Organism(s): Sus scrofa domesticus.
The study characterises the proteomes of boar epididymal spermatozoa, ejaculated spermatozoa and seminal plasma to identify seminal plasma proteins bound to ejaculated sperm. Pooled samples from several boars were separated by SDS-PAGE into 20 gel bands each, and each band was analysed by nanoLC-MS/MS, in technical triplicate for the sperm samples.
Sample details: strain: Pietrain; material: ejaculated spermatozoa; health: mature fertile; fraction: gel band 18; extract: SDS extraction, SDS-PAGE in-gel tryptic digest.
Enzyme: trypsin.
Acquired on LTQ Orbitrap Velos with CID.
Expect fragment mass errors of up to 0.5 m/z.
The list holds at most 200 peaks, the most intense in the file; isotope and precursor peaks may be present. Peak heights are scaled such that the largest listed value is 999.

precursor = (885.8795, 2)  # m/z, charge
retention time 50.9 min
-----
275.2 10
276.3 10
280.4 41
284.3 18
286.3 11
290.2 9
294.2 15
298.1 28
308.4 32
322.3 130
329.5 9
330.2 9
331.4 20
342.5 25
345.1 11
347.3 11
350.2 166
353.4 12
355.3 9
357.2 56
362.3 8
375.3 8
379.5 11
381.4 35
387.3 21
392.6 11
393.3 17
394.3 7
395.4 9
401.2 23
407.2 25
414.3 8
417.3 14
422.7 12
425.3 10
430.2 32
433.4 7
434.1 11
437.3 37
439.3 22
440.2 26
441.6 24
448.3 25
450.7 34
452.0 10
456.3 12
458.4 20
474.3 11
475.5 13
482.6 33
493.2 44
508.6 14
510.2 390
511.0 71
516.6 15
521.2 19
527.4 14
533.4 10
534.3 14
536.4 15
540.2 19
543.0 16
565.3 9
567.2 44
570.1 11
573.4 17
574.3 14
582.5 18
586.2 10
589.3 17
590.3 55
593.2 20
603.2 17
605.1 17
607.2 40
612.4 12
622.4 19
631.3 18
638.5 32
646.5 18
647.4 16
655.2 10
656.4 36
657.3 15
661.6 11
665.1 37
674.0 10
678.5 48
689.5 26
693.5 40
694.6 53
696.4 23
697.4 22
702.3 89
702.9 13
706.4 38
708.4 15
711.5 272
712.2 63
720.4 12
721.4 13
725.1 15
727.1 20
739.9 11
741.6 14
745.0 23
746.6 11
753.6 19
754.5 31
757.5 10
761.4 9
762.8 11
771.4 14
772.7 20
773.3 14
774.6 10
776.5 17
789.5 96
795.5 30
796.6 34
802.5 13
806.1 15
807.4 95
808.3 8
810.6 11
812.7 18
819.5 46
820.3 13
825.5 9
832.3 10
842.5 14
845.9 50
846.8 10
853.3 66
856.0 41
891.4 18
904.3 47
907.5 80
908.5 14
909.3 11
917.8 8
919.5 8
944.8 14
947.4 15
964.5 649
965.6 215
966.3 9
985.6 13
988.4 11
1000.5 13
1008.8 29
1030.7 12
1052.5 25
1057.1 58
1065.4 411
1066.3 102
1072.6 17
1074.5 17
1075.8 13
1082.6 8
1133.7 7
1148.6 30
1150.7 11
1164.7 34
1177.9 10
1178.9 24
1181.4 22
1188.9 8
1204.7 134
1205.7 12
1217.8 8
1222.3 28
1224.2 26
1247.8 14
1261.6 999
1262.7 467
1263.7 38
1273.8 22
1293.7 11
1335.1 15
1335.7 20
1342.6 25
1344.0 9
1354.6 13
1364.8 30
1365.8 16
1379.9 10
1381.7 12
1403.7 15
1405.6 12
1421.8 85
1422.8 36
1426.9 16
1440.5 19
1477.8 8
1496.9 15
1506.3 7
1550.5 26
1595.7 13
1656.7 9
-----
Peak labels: 590.3 is y4 | 964.5 is y7 | 1065.4 is y8 | 1261.6 is y10 | 1421.8 is y11 | 711.5 is y11²⁺ | 350.2 is b2 | 510.2 is b3 | 607.2 is b4 | 706.4 is b5 | 807.4 is b6 | 904.3 is b7 | 1181.4 is b9 | 401.2 is y3-NH3 | 702.3 is y11-H2O²⁺ | 322.3 is a2 | 511.0 is b3+i | 808.3 is b6+i | 965.6 is y7+i | 1066.3 is y8+i | 1262.7 is y10+i | 1422.8 is y11+i
Proposed peptides:
1) YWC[+57.0215]PVTPNYD[+57.0215]QDR 60%
2) YWC[+57.0215]PVTPNYDQD[+57.0215]R 15%
3) other 25%
The doubt is over which residue is modified.
Neutral mass: 1769.744 Da